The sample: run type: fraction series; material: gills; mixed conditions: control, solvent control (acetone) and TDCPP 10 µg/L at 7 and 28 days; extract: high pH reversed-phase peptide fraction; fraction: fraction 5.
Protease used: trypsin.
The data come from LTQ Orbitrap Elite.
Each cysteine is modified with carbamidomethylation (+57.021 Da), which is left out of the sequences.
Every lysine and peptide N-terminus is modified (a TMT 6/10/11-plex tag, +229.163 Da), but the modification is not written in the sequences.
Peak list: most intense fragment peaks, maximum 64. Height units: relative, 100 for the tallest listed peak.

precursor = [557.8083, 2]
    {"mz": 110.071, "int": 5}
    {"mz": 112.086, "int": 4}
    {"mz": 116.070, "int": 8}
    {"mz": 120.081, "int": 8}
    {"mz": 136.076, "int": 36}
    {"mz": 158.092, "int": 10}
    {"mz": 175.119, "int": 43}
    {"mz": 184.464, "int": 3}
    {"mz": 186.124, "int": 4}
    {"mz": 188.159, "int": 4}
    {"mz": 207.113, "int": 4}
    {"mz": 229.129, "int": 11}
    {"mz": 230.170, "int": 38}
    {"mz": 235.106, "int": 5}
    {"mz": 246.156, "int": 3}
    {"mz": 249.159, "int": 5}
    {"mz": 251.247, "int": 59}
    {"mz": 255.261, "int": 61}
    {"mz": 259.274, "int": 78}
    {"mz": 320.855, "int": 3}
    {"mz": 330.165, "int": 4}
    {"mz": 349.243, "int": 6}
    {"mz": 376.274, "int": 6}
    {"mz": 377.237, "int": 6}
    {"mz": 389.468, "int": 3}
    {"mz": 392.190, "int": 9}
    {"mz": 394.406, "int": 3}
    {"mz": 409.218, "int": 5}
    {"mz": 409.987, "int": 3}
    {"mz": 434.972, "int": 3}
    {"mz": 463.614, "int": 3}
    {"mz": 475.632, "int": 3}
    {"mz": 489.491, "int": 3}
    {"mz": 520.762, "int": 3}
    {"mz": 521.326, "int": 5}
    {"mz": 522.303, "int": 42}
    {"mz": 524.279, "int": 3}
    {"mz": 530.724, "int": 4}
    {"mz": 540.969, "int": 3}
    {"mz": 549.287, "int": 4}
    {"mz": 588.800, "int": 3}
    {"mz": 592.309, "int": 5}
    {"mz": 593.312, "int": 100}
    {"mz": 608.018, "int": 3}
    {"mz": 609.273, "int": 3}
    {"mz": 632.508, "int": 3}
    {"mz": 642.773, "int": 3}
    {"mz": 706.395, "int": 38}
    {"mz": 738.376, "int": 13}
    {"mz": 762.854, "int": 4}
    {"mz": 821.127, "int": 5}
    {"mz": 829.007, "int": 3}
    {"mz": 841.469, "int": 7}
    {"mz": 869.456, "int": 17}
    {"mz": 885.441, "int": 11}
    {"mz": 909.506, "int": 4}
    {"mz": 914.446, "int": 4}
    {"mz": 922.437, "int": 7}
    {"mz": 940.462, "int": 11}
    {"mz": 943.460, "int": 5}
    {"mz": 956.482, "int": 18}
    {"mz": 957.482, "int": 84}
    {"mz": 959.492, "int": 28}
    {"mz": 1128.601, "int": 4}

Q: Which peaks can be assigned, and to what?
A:
m/z 593.312: b3
m/z 175.119: y1
m/z 522.303: y4
m/z 230.170: tag ion
m/z 706.395: b4
m/z 136.076: Imm-Y
m/z 869.456: b5
m/z 738.376: y6
m/z 229.129: y2-NH3
m/z 158.092: y1-NH3
m/z 392.190: y3-NH3
m/z 120.081: Imm-F
m/z 841.469: a5
m/z 377.237: b1
m/z 349.243: a1
m/z 409.218: y3
m/z 112.086: Imm-R-NH3
m/z 330.165: internal TDI
m/z 246.156: y2

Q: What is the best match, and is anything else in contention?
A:
#1 FTDIYAR (95%)

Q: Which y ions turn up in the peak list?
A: y1, y2, y3, y4 and y6.

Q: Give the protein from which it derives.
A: Kinesin-like protein 6 (MGAL_10B076304, A0A8B6FW02), residues 766 to 772.

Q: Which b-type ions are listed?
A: b1, b3, b4 and b5.

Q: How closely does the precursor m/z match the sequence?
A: The calculated m/z comes out at 557.8084, for an error of -0.1 ppm.